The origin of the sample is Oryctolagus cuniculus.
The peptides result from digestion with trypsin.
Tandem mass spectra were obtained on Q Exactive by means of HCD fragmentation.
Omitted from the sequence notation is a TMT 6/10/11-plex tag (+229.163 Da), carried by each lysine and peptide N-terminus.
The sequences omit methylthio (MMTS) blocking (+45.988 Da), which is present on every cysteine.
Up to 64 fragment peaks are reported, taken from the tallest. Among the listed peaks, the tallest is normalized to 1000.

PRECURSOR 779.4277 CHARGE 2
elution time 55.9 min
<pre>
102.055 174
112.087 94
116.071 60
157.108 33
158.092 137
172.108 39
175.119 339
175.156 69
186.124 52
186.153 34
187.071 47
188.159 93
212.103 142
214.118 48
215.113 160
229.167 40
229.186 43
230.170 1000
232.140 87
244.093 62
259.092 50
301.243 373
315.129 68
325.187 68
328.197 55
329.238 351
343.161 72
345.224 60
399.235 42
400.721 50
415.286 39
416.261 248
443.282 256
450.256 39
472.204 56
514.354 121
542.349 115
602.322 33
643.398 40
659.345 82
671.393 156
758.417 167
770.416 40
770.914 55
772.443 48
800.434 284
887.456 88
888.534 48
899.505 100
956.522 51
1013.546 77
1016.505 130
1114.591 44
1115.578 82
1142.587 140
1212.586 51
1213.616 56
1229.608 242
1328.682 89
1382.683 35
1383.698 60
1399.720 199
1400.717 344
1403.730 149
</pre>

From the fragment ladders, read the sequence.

The precursor at m/z 779.4277 with charge 2+ has a neutral mass of 1556.841 Da.

y fragments, read from the C-terminus, starting with one water and one proton (19.018):
y1 175.119: +156.101 = R
y2 232.140: +57.021 = G
y3 345.224: +113.084 = L/I
y4 416.261: +71.037 = A
y 602.322: +186.061 = a gap (could be W, or A + D, or E + G, in either order)
y 659.345: +57.023 = G
y 758.417: +99.072 = V
y 887.456: +129.039 = E
y 1016.505: +129.049 = E
y 1115.578: +99.073 = V
y 1229.608: +114.030 = N
How far from the last y ion to MH+? 328.24 = V with the terminal +229.16

Here is the b series, read from the N-terminus and starting from a proton (1.007):
b1 329.238: +328.231 = V with the terminal +229.16
b2 443.282: +114.044 = N
b3 542.349: +99.067 = V
b4 671.393: +129.044 = E
b5 800.434: +129.041 = E
b6 899.505: +99.071 = V
b7 956.522: +57.017 = G
b8 1013.546: +57.024 = G
b9 1142.587: +129.041 = E
b10 1213.616: +71.029 = A
Gap between the last b ion and the whole peptide (MH+, less water): 326.22 = a gap (residues unknown)

Answer: the peptide is VNVEEVGGEALGR, with calculated mass 1556.836 Da. The steps do not tell L from I, so the letters chosen there are not shown by the ladders.

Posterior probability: 99%
Marked peaks: 230.170 is cleaved tag, 301.243 is a1, 329.238 is b1, 175.119 is y1, 800.434 is b5, 443.282 is b2, 416.261 is y4, 1229.608 is y12, 102.055 is imm(E), 758.417 is y8, 215.113 is y2-NH3, 671.393 is b4, 1142.587 is b9, 158.092 is y1-NH3, 1016.505 is y10, 514.354 is a3, 542.349 is b3, 899.505 is b6, 112.087 is imm(R-NH3), 887.456 is y9, 232.140 is y2, 1115.578 is y11, 659.345 is y7, 1013.546 is b8, 343.161 is int NVE, 315.129 is int GGEA, 244.093 is int GGE, 345.224 is y3, 1213.616 is b10, 472.204 is int NVEE, 770.914 is prec-NH3 2+, 328.197 is y3-NH3, 186.124 is int NV-CO, 956.522 is b7, 1212.586 is y12-NH3, 259.092 is int EE, 214.118 is int NV, 772.443 is a5, 187.071 is int GE, 1114.591 is a9, 399.235 is y4-NH3, 643.398 is a4, 770.416 is prec-H2O 2+, 415.286 is a2, 157.108 is y1-H2O, 602.322 is y6